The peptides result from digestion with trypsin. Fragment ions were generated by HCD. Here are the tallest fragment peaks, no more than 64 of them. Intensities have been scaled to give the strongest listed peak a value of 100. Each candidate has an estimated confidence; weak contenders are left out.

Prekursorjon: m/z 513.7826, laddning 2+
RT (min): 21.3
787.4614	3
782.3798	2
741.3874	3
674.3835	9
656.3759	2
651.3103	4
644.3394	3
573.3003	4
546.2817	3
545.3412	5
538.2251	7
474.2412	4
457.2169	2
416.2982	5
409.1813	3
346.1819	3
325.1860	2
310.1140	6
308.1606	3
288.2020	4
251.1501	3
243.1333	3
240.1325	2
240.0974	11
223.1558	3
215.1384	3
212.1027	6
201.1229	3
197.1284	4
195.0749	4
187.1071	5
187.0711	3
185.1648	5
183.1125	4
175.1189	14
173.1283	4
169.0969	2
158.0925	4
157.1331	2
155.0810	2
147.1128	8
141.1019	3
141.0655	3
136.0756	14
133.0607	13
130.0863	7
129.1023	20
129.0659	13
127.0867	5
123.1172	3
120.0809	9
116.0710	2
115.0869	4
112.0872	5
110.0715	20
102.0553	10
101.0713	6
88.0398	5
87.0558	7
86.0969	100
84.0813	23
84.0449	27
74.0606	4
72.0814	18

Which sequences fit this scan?
[Gln->pyro-Glu]-QQIEELKR
Estimated confidence: 98%
Next best: -

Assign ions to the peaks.
y(1) +R 175.12, y(3) +LK 416.30, y(4) +E 545.34, y(5) +E 674.38, y(6) +I 787.46, b(2) +[Gln->pyro-Glu]-QQ 240.10, y(1)-NH3 158.09, y(5)-H2O 656.38, a(1) 84.04, a(2) 212.10, a(3) 325.19, imm K-NH3 84.08, imm L/I 86.10, imm Q 101.07, imm E 102.06, imm R-NH3 112.09

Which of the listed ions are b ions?
b2.

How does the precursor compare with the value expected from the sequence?
Since the calculated m/z is 513.7826, the error works out to +0.1 ppm.

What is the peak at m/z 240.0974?
m/z 240.0974 corresponds to b(2), i.e. the first 2 residues (QQ), charge 1+.